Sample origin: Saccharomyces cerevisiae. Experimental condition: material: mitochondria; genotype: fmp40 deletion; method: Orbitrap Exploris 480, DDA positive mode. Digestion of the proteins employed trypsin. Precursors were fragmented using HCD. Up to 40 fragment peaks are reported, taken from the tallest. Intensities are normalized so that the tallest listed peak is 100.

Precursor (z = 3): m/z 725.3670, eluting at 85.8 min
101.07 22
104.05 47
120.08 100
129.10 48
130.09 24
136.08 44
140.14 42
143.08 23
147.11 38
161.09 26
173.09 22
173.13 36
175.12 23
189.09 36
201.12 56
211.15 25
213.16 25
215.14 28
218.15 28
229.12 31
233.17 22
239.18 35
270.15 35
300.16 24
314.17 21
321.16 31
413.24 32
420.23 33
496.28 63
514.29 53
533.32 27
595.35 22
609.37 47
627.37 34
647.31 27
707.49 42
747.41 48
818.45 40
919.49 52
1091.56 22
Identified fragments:
Imm-M: 104.05
Imm-F: 120.08
y1-H2O: 129.10
y1-NH3: 130.09
y1: 147.11
a2: 161.09
internal-TA: 173.09
b2: 189.09
y2-NH3: 201.12
internal-VL: 213.16
y2: 218.15
internal-VE: 229.12
b3-H2O: 270.15
y4: 420.23
y5: 533.32
b6-H2O: 647.31
y7: 747.41
y8: 818.45
Assignment: STVETFISSMTATADVLAMAK [0.90]
Mods: none
Chemical formula: C93H156N22O33S2
Theoretical neutral mass: 2173.0647 Da
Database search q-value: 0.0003
From protein: Cytochrome b-c1 complex subunit Rieske, mitochondrial (RIP1, P08067)
Species: Saccharomyces cerevisiae
Stretches of unproven order: S1-T2, V3-T13, D15-V16, A18-M19